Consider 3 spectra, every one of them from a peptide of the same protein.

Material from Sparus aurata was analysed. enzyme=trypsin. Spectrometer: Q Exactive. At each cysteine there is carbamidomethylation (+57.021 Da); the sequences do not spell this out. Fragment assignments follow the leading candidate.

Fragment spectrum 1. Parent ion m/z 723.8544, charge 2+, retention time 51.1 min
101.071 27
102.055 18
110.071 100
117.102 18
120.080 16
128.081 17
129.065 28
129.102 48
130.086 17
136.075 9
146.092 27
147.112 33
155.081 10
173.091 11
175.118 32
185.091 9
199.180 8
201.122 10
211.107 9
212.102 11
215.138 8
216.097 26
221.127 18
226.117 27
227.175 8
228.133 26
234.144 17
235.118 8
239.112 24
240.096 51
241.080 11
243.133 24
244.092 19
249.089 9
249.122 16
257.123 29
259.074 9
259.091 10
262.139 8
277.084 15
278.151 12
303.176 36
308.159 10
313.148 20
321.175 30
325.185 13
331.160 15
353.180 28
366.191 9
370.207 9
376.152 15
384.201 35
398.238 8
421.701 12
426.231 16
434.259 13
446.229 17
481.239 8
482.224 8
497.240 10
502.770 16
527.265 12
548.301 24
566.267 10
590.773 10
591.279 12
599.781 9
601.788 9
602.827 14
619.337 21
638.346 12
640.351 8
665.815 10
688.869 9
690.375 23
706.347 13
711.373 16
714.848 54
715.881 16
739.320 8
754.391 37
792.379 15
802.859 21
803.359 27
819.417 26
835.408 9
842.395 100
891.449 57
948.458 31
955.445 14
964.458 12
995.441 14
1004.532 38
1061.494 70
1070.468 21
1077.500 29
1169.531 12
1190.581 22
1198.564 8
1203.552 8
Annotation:
147.112,y1
234.144,y2
321.175,y3
434.259,y4
548.301,y5
619.337,y6
690.375,y7
819.417,y8
948.458,y9
1077.500,y10
1190.581,y11
257.123,b2
370.207,b3
129.102,y1-H2O
130.086,y1-NH3
239.112,b2-H2O
240.096,b2-NH3
353.180,b3-NH3
481.239,b4-H2O
482.224,b4-NH3
739.320,b6-H2O
995.441,b9-H2O
101.071,a1
714.848,precursor-H2O++
102.055,immonium E
Ranked matches:
- QQLEEEAANLSSK	very strong
Probably co-isolated: ATASILHNLSHQR, 2+, precursor 724.39. Ions: b2 173.091, y1 175.118, y2 303.176, b4 331.160, y4 527.265, y5 640.351, y6 754.391, y7 891.449, y8 1004.532

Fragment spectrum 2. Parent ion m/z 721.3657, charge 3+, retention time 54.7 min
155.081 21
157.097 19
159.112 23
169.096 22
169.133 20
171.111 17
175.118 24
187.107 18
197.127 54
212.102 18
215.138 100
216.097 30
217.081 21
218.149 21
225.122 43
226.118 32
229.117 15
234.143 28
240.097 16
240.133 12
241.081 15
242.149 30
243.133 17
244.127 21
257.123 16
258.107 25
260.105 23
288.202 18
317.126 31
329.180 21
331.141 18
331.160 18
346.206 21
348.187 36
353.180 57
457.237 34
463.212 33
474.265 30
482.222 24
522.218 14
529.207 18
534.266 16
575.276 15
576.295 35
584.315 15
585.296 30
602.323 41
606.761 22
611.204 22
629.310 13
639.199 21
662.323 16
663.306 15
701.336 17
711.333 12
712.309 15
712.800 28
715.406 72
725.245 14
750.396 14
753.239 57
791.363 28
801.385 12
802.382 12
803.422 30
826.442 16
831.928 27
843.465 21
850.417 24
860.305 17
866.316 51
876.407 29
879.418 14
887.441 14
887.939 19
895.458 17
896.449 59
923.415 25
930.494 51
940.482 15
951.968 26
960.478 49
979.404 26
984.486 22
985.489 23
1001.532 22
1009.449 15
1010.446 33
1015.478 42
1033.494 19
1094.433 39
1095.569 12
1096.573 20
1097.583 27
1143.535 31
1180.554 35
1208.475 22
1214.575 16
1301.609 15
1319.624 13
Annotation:
218.149,y2
346.206,y3
474.265,y4
602.323,y5
715.406,y6
843.465,y7
930.494,y8
1001.532,y9
750.396,y13++
831.928,y14++
896.449,y15++
960.478,y16++
243.133,b2
1033.494,b8
1319.624,b11
329.180,y3-NH3
457.237,y4-NH3
585.296,y5-NH3
826.442,y7-NH3
887.441,y15-H2O++
887.939,y15-NH3++
951.968,y16-NH3++
225.122,b2-H2O
353.180,b3-H2O
482.222,b4-H2O
801.385,b6-H2O
1015.478,b8-H2O
1143.535,b9-H2O
1214.575,b10-H2O
1301.609,b11-H2O
215.138,a2
534.266,int YRVD
802.382,b6-H2O isotope
Ranked matches:
- ELQEYRVDQASQLQQQAK	very strong

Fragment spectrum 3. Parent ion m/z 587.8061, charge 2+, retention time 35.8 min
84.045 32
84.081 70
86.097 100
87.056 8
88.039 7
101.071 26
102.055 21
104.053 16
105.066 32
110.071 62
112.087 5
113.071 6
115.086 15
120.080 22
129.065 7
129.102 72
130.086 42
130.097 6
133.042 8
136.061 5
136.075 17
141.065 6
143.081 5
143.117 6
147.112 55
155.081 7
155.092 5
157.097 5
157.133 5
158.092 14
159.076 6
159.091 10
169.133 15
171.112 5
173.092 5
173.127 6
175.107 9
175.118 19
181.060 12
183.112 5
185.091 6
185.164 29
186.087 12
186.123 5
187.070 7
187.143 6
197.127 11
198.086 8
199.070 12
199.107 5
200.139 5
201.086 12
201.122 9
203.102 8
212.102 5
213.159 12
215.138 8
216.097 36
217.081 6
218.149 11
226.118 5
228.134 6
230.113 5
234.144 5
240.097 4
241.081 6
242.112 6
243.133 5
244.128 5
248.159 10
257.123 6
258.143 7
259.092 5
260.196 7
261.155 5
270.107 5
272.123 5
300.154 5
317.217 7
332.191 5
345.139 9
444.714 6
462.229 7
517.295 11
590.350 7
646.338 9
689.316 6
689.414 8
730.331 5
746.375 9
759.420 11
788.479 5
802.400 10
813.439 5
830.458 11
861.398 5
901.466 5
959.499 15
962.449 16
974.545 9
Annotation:
147.112,y1
218.149,y2
317.217,y3
517.295,y5
646.338,y6
759.420,y7
830.458,y8
959.499,y9
216.097,b2
345.139,b3
129.102,y1-H2O
130.086,y1-NH3
200.139,y2-H2O
201.122,y2-NH3
813.439,y8-NH3
198.086,b2-H2O
199.070,b2-NH3
300.154,int AEV
84.045,immonium E-H2O
84.081,immonium K-NH3
86.097,immonium L/I
101.071,immonium Q
102.055,immonium E
Ranked matches:
- SQEALEAEVAK	strong

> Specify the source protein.
Uveal autoantigen with coiled-coil domains and ankyrin repeats (UACA, A0A671TN14).

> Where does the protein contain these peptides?
ELQEYRVDQASQLQQQAK (1145-1162), SQEALEAEVAK (1163-1173), QQLEEEAANLSSK (1224-1236).

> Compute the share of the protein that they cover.
3% (42 of 1409 residues).